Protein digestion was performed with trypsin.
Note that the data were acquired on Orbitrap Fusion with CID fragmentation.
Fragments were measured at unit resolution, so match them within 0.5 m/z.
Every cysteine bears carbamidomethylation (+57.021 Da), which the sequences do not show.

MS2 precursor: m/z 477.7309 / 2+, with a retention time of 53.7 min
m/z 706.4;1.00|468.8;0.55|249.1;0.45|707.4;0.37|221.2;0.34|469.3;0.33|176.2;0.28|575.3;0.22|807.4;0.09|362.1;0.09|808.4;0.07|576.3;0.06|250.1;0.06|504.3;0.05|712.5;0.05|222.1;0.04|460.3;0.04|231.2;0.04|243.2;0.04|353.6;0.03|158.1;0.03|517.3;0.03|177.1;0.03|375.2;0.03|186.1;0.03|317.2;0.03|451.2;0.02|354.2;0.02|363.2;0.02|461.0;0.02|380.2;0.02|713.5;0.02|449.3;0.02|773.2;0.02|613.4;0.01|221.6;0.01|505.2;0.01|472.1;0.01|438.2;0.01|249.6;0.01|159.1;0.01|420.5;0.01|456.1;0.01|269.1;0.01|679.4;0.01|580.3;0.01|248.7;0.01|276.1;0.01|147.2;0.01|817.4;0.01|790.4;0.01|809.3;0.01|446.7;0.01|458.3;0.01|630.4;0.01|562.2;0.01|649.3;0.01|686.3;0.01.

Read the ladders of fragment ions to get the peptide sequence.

Converting the precursor at m/z 477.7309 (2+) to neutral mass gives 953.447 Da.

y-ion series, C-terminus onward, starting at 19.018 (water plus a proton):
y(n) 375.2: +356.2 = a gap (residues unknown)
y(n) 504.3: +129.1 = E
y(n) 575.3: +71.0 = A
y(n) 706.4: +131.1 = M
y(n) 807.4: +101.0 = T
End of the y ladder to MH+: 147.1 = F

b-ion series, N-terminus onward, starting at 1.007 (a proton):
b2 249.1: +248.1 = a gap that may be F + T, or M(+15.99) + T (this step gives no order)
b4 451.2: +202.1 = a gap that may be A + M, or D + S, or T + T (this step gives no order)
b(n) 808.4: +357.2 = a gap (residues unknown)
From the last b ion to the whole peptide (MH+ - H2O): 128.0 = K/Q

b 808.4 plus y 375.2 differs from the neutral mass plus two protons by 228.1 = a gap that may be D + L/I, or E + V, or M + P, or N + N (this step gives no order)

That gives FTMAE(228.1 Da)(K/Q); these steps do not settle the rest.

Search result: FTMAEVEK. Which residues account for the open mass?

228.1 Da is VE, whose residues add up to 228.111.
The peptide's calculated mass is 953.453 Da.

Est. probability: 99%
Fragment ions: 221.2 -> a2, 231.2 -> b2-18, 249.1 -> b2, 353.6 -> y6^2, 362.1 -> b3-18, 375.2 -> y3, 451.2 -> b4, 468.8 -> prec-18^2, 504.3 -> y4, 505.2 -> y4 iso1, 575.3 -> y5, 576.3 -> y5 iso1, 706.4 -> y6, 707.4 -> y6 iso1, 807.4 -> y7, 808.4 -> b7, 809.3 -> b7 iso1